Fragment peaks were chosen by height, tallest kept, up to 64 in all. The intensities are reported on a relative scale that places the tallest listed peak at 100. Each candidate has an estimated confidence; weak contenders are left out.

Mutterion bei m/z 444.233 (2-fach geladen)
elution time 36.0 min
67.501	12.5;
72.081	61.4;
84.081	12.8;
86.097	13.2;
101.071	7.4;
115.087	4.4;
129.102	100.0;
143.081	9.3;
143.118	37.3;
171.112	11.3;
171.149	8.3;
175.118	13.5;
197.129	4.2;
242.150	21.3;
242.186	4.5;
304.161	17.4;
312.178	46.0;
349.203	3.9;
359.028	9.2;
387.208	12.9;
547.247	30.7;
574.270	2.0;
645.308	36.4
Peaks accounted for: y1 +R at 175.12, y2 +E at 304.16, y5 +GAD at 547.25, b2 +AA at 143.08, b3 +V at 242.15, a2 at 115.09, immonium V at 72.08
Top candidate: AAVVGADER
Confidence: very strong, 99%
Modified residues: none; Theoretical neutral mass: 886.4508 Da; Share of listed intensity explained: 33%; Backbone bonds with an ion: 5 of 8; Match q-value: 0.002; Protein match: 3-dehydroquinate synthase (aroB, Q88CV2)

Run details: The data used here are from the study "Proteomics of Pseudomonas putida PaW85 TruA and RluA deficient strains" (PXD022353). Biological source: Pseudomonas putida KT2440. Digestion of the proteins employed trypsin. Instrument: LTQ Orbitrap XL.